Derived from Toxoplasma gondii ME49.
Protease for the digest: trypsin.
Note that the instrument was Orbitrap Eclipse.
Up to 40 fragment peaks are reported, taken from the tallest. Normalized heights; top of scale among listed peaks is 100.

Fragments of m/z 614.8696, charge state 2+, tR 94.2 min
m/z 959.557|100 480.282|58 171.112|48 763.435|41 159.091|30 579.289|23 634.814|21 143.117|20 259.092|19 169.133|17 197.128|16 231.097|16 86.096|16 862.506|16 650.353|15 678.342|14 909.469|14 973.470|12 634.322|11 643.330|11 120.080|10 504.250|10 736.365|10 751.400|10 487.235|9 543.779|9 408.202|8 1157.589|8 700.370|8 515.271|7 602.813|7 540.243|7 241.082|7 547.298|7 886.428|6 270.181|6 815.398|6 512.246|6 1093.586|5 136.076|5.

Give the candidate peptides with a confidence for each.
AVVPVIENFLK [very high]

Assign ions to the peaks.
y_5 = 650.35 | y_6 = 763.44 | y_7 = 862.51 | y_8 = 959.56 | y_8++ = 480.28 | b_2 = 171.11 | b_3 = 270.18 | a_2 = 143.12 | internal VP-CO = 169.13 | internal VP = 197.13 | internal PVIENF = 700.37 | L/I immonium = 86.10 | F immonium = 120.08
Further peaks fit a co-eluting peptide: EELWQALSAHVAM(ox)WR, 3+, precursor 614.97. Ions: b_2 = 259.09 | y_5 = 678.34 | y_6 = 815.40 | y_8 = 973.47 | y_10 = 1157.59